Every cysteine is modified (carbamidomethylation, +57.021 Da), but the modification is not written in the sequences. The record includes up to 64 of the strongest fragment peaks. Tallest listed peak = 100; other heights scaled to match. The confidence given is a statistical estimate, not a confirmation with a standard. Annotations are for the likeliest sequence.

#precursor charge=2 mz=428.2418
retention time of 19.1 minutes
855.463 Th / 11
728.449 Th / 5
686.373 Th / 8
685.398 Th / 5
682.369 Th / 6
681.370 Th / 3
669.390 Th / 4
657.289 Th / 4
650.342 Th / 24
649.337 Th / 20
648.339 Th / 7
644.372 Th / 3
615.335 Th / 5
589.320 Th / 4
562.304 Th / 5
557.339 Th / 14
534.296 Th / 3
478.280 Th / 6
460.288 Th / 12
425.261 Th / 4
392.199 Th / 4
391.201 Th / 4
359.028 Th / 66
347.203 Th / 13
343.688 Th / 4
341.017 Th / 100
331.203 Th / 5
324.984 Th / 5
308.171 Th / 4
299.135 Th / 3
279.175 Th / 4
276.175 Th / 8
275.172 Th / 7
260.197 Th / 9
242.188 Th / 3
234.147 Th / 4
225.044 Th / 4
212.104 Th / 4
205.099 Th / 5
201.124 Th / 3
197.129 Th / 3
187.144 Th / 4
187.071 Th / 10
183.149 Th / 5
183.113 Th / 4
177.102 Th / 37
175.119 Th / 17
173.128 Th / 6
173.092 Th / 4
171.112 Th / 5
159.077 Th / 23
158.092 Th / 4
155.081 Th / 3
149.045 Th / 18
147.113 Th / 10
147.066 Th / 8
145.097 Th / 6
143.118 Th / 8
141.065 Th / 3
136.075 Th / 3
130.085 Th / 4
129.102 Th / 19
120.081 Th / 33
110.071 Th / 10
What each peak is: 175.119 [y1 +R] | 347.203 [y3 +TA] | 460.288 [y4 +L] | 557.339 [y5 +P] | 279.175 [y5^2] | 644.372 [y6 +S] | 212.104 [b2 +PN] | 299.135 [b3 +S] | 681.370 [b7] | 158.092 [y1-NH3] | 855.463 [precursor]
Peptide: PNSPLTAR [0.60]

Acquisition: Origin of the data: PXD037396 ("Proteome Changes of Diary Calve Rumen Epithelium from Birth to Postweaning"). Biological source: Bos taurus. Conditions of this sample: strain: Holstein; material: rumen epithelium. Proteins were cut into peptides with trypsin. Instrument and fragmentation method: Q Exactive HF, HCD.